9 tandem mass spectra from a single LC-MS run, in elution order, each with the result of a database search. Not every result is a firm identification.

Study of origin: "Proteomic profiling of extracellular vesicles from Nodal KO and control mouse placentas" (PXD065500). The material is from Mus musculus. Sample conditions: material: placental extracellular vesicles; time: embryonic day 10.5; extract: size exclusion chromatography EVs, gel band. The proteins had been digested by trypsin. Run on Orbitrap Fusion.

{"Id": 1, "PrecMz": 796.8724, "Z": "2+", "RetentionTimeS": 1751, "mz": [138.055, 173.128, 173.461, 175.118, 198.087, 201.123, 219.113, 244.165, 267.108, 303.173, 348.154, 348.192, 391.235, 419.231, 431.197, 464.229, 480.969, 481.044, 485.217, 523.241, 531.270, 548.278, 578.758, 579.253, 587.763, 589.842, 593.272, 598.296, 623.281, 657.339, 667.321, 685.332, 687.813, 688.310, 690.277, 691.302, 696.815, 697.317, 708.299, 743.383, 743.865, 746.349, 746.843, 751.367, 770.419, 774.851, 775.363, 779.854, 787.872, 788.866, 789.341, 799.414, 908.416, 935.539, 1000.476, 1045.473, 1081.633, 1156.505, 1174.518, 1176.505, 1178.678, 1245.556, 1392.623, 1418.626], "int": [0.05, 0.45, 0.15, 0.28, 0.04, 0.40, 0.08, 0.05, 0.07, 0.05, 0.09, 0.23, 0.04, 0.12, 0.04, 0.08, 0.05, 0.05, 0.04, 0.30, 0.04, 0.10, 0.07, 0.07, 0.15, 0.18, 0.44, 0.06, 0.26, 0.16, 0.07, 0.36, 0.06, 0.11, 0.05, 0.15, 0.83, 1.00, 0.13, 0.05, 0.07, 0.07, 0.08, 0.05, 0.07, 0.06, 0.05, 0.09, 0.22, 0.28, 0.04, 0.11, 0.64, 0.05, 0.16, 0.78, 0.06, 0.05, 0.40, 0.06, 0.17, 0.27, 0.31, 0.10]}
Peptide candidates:
- TVFAEHISDEC[+58.0055]KR (prob. 90%)
Peak identities:
697.317: y11++ iso1
696.815: y11++
1045.473: y8
908.416: y7
173.128: a2
593.272: y4
201.123: b2
1174.518: y9
685.332: b6
1392.623: y11
523.241: y8++
175.118: y1
1245.556: y10
623.281: y10++
348.192: b3
787.872: prec-H2O++
657.339: a6
1000.476: b9
587.763: y9++
708.299: y5
419.231: b4
548.278: b5
1418.626: b12
348.154: FAE internal
746.843: y12++ iso1
219.113: FA internal
464.229: y3
578.758: y9-H2O++
267.108: EH internal
579.253: y9-NH3++
746.349: y12++
667.321: b6-H2O
687.813: y11-H2O++
1156.505: y9-H2O
485.217: FAEH internal
391.235: a4

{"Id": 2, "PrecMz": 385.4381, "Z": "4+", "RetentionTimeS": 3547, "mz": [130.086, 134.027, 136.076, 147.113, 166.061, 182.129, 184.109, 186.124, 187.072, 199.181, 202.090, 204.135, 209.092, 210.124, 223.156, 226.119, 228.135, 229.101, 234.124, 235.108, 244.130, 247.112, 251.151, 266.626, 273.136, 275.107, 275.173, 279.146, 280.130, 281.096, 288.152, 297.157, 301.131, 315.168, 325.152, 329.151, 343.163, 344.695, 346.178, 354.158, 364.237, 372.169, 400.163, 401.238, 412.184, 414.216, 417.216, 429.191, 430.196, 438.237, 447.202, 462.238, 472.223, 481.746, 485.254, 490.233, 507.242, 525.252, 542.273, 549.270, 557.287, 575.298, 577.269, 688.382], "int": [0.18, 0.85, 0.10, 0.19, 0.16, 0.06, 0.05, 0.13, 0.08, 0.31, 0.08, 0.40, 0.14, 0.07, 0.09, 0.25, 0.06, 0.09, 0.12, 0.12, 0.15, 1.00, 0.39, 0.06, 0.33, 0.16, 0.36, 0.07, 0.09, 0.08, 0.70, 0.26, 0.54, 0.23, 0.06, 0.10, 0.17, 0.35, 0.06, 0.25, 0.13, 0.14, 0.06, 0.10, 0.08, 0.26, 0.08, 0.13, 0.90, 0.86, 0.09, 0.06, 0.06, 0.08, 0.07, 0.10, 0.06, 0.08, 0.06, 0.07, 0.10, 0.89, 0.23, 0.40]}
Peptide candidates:
- DKADFC[+58.0055]IIHYAGK (prob. 90%)
Peak identities:
247.112: C[+58.0055]I-CO internal
430.196: b4
575.298: y5
438.237: y4
288.152: y5++
301.131: HY internal
204.135: y2
688.382: y6
251.151: IH internal
275.173: y3
344.695: y6++
273.136: HY-CO internal
414.216: IHY internal
297.157: b3-H2O
226.119: b2-H2O
315.168: b3
577.269: b5
147.113: y1
130.086: y1-NH3
275.107: C[+58.0055]I internal
244.130: b2
372.169: HYA internal
186.124: y2-H2O
429.191: HYAG internal
364.237: IIH internal
235.108: YA internal
401.238: y7++
136.076: Imm-Y
280.130: b5-H2O++
223.156: IH-CO internal
412.184: b4-H2O
187.072: AD internal
481.746: y8++
525.252: C[+58.0055]IIH internal
549.270: a5
485.254: IHYA internal
462.238: KADF internal

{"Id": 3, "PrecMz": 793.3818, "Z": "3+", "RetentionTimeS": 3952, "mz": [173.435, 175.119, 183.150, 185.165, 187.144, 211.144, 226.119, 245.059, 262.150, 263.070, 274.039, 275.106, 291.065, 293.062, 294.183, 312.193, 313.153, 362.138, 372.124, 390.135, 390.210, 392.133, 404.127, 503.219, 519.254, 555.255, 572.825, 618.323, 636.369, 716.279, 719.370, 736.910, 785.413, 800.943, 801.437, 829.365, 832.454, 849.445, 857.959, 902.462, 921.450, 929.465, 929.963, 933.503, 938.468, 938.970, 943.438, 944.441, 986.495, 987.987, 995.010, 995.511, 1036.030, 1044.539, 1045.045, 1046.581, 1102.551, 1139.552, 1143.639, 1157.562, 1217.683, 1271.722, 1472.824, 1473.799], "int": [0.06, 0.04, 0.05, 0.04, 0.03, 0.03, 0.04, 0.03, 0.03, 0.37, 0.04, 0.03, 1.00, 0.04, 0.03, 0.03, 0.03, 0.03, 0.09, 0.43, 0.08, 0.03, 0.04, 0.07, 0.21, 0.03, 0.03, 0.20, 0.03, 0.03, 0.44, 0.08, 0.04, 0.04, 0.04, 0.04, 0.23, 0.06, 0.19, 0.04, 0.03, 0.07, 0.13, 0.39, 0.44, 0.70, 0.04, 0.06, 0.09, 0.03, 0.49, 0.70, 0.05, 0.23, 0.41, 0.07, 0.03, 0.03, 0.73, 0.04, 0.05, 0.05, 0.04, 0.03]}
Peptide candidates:
- C[+58.0055]EVLC[+58.0055]NQSNKPITLTVEQSR (prob. 90%)
Peak identities:
291.065: b2
1143.639: y10
938.970: y16++ iso1
995.511: y17++ iso1
995.010: y17++
719.370: y6
938.468: y16++
390.135: b3
1045.045: y18++ iso1
933.503: y8
263.070: a2
1044.539: y18++
832.454: y7
519.254: y4
618.323: y5
857.959: y15++
929.963: y16-NH3++
986.495: y17-NH3++
372.124: b3-H2O
390.210: y3
736.910: y13++
1046.581: y9
503.219: b4
929.465: y16-H2O++
849.445: y15-NH3++
183.150: PI-CO internal
1036.030: y18-NH3++
801.437: y14++ iso1
175.119: y1
1472.824: y13
800.943: y14++
404.127: C[+58.0055]NQ internal
294.183: PIT-H2O internal
636.369: y11++
275.106: LC[+58.0055] internal
362.138: a3
211.144: PI internal
921.450: b16-H2O++
312.193: PIT internal
262.150: y2

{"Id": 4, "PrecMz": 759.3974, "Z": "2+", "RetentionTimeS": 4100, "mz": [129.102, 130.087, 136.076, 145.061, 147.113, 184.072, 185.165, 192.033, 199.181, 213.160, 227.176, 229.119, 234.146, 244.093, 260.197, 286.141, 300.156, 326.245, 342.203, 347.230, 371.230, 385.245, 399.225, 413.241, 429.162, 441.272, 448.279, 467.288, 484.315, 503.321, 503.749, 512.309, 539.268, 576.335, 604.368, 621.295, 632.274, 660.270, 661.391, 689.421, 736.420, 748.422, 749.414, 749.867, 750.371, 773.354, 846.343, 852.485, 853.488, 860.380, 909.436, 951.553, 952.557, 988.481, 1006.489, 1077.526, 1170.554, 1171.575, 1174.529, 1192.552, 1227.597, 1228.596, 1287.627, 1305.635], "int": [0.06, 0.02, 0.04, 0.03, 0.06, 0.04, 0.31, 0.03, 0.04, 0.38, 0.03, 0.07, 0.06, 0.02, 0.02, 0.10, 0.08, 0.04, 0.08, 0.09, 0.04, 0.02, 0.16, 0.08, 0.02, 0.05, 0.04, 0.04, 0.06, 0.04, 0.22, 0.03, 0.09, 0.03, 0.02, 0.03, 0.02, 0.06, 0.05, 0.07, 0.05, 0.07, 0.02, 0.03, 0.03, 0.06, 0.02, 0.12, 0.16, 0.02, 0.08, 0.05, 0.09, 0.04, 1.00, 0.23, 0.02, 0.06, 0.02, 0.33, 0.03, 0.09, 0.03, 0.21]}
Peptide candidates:
- VLLDAPC[+58.0055]SGTGVISK (prob. 90%)
Peak identities:
1006.489: y10
213.160: b2
1192.552: y12
185.165: a2
1077.526: y11
503.749: y10++
1305.635: y13
539.268: y11++
347.230: y3
909.436: y9
413.241: LLDA internal
342.203: LLD internal
300.156: LDA internal
748.422: y8
229.119: LD internal
1171.575: b12
234.146: y2
484.315: a5
129.102: y1-H2O
147.113: y1
441.272: b4
661.391: y7
988.481: y10-H2O
326.245: b3
503.321: y5
371.230: TGVI internal
199.181: LL-CO internal
512.309: b5
227.176: LL internal
145.061: SG internal
1287.627: y13-H2O
130.087: y1-NH3
604.368: y6
749.414: y8 iso1

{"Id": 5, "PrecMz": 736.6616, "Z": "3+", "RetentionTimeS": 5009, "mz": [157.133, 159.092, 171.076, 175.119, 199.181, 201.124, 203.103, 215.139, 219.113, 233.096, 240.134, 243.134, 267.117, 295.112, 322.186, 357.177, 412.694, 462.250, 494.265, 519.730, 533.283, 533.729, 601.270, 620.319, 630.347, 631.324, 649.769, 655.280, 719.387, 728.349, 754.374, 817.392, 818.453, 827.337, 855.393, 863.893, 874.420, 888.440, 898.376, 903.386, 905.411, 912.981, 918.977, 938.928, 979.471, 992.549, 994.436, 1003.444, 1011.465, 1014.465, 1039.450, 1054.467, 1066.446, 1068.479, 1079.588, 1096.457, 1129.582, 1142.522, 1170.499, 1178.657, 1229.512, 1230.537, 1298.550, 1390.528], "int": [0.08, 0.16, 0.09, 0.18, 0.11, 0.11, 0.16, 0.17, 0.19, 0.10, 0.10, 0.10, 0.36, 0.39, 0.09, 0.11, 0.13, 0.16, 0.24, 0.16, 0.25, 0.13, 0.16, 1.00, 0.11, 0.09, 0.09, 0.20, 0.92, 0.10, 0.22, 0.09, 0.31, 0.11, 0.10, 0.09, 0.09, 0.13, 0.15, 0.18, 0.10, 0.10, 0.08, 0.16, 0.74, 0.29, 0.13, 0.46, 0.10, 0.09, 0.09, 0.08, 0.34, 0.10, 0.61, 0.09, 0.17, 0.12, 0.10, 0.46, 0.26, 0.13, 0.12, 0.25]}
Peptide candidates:
- TTEEDRGNYYC[+58.0055]VVSAWTR (prob. 90%)
Peak identities:
620.319: y5
719.387: y6
979.471: y8
1003.444: y16++
1066.446: b9
818.453: y7
1229.512: b10
1390.528: b11
533.283: y4
903.386: b8
175.119: y1
159.092: Imm-W
462.250: y3
203.103: b2
938.928: y15++
533.729: b9++
994.436: y16-H2O++
1142.522: y9

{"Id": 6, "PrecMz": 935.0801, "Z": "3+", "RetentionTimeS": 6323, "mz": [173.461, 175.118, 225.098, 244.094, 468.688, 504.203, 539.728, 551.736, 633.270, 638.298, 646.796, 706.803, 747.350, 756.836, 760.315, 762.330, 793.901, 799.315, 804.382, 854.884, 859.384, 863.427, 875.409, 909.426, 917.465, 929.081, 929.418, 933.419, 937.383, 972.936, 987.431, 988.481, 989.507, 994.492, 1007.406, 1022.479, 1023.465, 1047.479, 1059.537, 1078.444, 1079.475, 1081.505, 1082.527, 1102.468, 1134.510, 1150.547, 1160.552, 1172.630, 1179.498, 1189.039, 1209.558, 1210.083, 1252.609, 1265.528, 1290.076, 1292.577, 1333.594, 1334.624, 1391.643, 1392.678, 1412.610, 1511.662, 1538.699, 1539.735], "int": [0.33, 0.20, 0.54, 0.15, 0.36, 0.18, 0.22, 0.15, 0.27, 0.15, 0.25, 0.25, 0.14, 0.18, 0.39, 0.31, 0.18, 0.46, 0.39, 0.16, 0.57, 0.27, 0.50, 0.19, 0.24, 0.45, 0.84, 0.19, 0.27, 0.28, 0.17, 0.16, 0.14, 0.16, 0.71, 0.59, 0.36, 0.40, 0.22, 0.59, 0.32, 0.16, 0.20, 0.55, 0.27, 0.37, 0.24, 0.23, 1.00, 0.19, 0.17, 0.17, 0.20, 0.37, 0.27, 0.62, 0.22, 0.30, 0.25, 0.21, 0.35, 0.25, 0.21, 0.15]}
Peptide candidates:
- HSC[+58.0055]GGFLVQDYFVLTAAHC[+58.0055]TGSSMR (prob. 90%)
Peak identities:
1179.498: y11
929.418: prec-NH3+++
1007.406: y9
1292.577: y12
1078.444: y10
1022.479: y18++
859.384: b8
1102.468: b10
225.098: b2
799.315: y7
929.081: prec-H2O+++
804.382: b14-NH3++
760.315: b7
1265.528: b11
468.688: y8++
1412.610: b12
972.936: y17++
633.270: b11++
863.427: b15++
1290.076: y23++
1511.662: b13
646.796: y12++
1391.643: y13
706.803: b12++
1333.594: y24++
539.728: y10++
1538.699: y14
175.118: y1
504.203: y9++
1209.558: y22++
987.431: b9
854.884: b15-NH3++
551.736: b10++
638.298: y6
244.094: QD internal
747.350: b13-H2O++

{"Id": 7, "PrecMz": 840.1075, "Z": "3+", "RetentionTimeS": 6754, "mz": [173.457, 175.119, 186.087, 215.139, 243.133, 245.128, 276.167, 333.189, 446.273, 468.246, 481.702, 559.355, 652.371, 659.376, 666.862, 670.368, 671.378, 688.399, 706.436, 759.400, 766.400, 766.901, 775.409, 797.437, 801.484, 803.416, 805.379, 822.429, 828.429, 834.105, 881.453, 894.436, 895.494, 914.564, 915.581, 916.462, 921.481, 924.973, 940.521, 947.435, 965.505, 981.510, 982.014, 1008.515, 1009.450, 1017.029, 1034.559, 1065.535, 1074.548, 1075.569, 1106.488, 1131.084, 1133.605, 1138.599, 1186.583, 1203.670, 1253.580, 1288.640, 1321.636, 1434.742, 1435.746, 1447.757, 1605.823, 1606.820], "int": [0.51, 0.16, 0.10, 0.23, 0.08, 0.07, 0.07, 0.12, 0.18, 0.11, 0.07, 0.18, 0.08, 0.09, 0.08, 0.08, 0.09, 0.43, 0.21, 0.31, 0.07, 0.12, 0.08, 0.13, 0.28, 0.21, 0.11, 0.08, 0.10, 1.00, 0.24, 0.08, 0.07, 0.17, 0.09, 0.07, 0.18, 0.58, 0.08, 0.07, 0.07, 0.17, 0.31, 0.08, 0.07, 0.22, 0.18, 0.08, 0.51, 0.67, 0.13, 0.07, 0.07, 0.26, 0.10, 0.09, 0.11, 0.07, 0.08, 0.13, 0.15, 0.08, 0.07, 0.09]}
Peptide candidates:
- EIKDAISGVGTDEKC[+58.0055]LIEILASR (prob. 90%)
Peak identities:
834.105: prec-H2O+++
1075.569: y9
924.973: y17++
1074.548: y20++
688.399: y6
982.014: y18++ iso1
759.400: y21+++
801.484: y7
1138.599: y21++
881.453: y16++
215.139: a2
1017.029: y19++
803.416: y14++
559.355: y5
446.273: y4
914.564: y8
981.510: y18++
175.119: y1
766.901: y13-NH3++ iso1
333.189: y3
468.246: b4-H2O
1186.583: b12
1203.670: y10
671.378: y6-NH3
915.581: y8 iso1
1606.820: y14 iso1
666.862: y11++
652.371: b6-H2O
1447.757: y12
1008.515: y19-NH3++
1065.535: y20-H2O++
670.368: b6
243.133: b2
766.400: y13-NH3++
1605.823: y14
895.494: b9-H2O
916.462: y17-NH3++
245.128: y2-NH3

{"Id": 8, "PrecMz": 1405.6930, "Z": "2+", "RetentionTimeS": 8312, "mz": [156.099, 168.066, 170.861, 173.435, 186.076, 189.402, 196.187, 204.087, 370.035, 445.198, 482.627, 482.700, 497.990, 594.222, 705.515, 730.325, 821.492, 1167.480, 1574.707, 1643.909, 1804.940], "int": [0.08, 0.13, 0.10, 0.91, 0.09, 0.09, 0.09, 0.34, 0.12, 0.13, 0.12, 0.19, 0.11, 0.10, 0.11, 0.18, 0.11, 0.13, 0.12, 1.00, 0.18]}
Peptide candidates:
- DGILSDEIYC[+58.0055]PPETAVLLGSYAVQAK (prob. 60%)
Peak identities:
1643.909: y16
1804.940: y17
730.325: b7
1167.480: b10
445.198: LSDE internal

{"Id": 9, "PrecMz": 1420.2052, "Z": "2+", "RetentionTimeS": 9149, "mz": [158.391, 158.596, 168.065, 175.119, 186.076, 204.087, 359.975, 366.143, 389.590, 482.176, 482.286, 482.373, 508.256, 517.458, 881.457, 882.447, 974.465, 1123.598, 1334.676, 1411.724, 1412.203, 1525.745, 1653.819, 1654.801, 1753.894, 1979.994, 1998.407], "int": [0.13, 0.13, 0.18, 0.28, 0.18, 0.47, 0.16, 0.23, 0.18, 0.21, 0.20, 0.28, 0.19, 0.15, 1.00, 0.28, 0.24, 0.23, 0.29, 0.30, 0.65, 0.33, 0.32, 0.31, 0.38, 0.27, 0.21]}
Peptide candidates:
- GDLENAFLNLVQC[+58.0055]IQNKPLYFADR (prob. 90%)
Peak identities:
881.457: y7
1412.203: prec-NH3++ iso1
1525.745: y12
1653.819: y13
1654.801: y13 iso1
1411.724: prec-NH3++
882.447: y7 iso1
175.119: y1
1979.994: y16
974.465: b9
1123.598: y9
508.256: y4